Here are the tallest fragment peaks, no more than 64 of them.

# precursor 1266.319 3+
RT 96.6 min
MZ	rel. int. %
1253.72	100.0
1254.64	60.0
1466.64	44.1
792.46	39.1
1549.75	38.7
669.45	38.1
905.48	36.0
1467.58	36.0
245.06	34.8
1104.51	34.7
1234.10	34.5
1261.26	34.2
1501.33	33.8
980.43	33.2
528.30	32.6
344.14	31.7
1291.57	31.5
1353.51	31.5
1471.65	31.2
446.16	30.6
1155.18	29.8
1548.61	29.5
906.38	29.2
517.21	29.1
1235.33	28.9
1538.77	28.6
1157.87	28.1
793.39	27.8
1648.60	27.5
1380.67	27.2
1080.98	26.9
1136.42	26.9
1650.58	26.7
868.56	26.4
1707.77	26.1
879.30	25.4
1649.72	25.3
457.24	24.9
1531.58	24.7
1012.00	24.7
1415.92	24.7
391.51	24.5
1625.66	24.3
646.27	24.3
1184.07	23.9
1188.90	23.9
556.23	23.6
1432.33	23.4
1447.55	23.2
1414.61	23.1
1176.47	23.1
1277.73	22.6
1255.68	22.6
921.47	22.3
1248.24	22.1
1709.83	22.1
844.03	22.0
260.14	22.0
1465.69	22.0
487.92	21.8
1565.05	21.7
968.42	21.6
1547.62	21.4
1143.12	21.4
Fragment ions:
ion	m/z
b23^2 or b11	1253.72
y7	792.46
b6	669.45
y8	905.48
b2	245.06
y10	1104.51
a5	528.30
b3	344.14
y4	446.16
y5	517.21
y30^3	1080.98
b8	868.56
b19^2	1012.00
y12^2	646.27
b5	556.23
y2	260.14
b13	1465.69
y14	1547.62
Best match: MLVVLLQANRDPDAGIDEAQVEQDAQALFQAGELK at M+1
Chance of being right: 0.60
Not ruled out: MLVVLLQANRDPDAGIDEAQVEQDAQALFQ(+0.98)AGELK (0.10)
A deamidated peptide is hard to tell from a heavier isotope of the unmodified one.

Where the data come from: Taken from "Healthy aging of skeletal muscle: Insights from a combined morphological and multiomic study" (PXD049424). Sample organism: Homo sapiens. Experimental condition: material: skeletal muscle biopsy; clinical group: healthy (no neuromuscular disorder); extract: whole tissue protein lysate, tryptic digest. The digesting enzyme was trypsin. Note that the data were acquired on Orbitrap Fusion Lumos with HCD fragmentation. Fragment masses are of low resolution, good to about 0.5 m/z.